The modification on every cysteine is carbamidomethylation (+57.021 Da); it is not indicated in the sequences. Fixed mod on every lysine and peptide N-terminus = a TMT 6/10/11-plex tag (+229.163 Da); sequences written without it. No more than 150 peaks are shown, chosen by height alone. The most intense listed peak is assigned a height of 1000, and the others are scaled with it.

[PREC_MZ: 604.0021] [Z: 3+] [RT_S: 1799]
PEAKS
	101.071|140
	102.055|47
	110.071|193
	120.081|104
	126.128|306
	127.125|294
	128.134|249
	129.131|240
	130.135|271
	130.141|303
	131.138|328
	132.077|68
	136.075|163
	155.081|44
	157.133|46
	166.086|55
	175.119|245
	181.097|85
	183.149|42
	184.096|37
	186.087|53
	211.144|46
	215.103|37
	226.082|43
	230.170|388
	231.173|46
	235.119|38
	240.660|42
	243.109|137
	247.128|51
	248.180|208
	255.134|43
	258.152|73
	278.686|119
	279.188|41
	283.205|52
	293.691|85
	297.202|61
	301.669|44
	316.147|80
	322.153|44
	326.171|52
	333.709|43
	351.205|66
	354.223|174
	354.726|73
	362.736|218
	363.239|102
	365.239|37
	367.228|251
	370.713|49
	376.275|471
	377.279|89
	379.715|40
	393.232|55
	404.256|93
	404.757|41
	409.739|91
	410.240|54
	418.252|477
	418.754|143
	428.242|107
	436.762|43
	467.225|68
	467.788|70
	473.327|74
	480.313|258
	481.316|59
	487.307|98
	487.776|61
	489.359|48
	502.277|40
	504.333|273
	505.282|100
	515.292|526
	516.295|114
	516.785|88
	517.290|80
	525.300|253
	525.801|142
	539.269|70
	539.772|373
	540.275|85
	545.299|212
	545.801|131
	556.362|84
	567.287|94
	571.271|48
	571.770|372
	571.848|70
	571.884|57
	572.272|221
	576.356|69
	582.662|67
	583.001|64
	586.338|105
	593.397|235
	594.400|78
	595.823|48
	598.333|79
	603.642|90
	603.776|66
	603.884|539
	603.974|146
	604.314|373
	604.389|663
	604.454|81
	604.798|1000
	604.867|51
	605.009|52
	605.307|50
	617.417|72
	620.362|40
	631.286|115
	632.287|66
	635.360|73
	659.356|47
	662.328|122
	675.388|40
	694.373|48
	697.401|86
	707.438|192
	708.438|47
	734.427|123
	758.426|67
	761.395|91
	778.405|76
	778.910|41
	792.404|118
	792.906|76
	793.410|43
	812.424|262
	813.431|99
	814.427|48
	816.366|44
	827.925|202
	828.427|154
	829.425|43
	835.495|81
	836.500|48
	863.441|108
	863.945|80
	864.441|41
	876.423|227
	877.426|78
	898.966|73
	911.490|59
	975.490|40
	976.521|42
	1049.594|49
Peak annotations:
* 515.292 = y5
* 418.252 = b5++
* 230.170 = cleaved tag
* 131.138 = reporter
* 126.128 = reporter
* 130.141 = reporter
* 127.125 = reporter
* 130.135 = reporter
* 812.424 = y8-CH4SO
* 480.313 = b2
* 525.300 = b7++
* 367.228 = b1
* 128.134 = reporter
* 175.119 = y1
* 129.131 = reporter
* 593.397 = b3
* 876.423 = y8
* 110.071 = H immonium
* 707.438 = b4
* 354.223 = b4++
* 418.754 = b5++ isotope
* 525.801 = b7++ isotope
* 101.071 = Q immonium
* 662.328 = y6
* 516.295 = y5 isotope
* 813.431 = y8-CH4SO isotope
* 761.395 = y7
* 409.739 = b5-NH3++
* 516.785 = b7-NH3++
* 697.401 = y7-CH4SO
* 835.495 = b5
* 517.290 = b7-NH3++ isotope
* 598.333 = y6-CH4SO
* 594.400 = b3 isotope
* 877.426 = y8 isotope
* 258.152 = y5++
* 354.726 = b4++ isotope
* 467.788 = b6++
* 582.662 = p-CH4SO+++
* 583.001 = p-CH4SO+++ isotope
* 297.202 = b3++
* 911.490 = y9-CH4SO
* 481.316 = b2 isotope
* 410.240 = b5-NH3++ isotope
* 1049.594 = b7
* 814.427 = y8-CH4SO 2nd isotope
* 836.500 = b5 isotope
* 708.438 = b4 isotope
* 231.173 = cleaved tag isotope
* 240.660 = b2++
* 975.490 = y9
ID: HLLNQVDVM(+15.99)PGVSR
ID confidence: 99%
Modifications: oxidation on M9
Precursor error: +4.1 ppm
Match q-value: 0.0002

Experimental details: Source species: Oceanidesulfovibrio marinus. Conditions of this sample: run type: fraction series; strain: CS1; material: cells. The proteins underwent trypsin digestion. How were the spectra acquired? On Q Exactive Plus, using HCD.